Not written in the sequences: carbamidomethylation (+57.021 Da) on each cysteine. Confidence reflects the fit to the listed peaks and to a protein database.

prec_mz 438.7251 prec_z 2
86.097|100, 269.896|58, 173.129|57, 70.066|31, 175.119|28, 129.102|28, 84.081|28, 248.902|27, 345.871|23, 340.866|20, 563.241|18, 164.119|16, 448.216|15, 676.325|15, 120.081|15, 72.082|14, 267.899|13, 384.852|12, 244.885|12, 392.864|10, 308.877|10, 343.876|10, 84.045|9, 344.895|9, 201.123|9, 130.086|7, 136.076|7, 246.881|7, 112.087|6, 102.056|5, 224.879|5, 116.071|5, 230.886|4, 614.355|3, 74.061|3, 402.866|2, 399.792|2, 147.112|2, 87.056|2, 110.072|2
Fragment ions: 86.097 Imm-L/I, 173.129 a2, 175.119 y1, 563.241 y5, 448.216 y4, 676.325 y6, 201.123 b2, 112.087 Imm-R-NH3
Sequence: SLIDASDR
Confidence: strong, 95%
Alternatives: nothing close
Modified residues: none | Elemental formula: C35H61N11O15 | Theoretical neutral mass: 875.4349 Da | Precursor error: +0.9 ppm | Backbone bonds with an ion: 4 of 7 | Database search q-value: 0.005 | Residues whose order the peaks leave open: S1-L2, A5-D7

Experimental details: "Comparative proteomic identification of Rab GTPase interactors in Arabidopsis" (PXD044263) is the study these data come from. In terms of species, the sample is from Arabidopsis thaliana. Enzymatic digestion was performed using trypsin. MS/MS acquired on Q Exactive.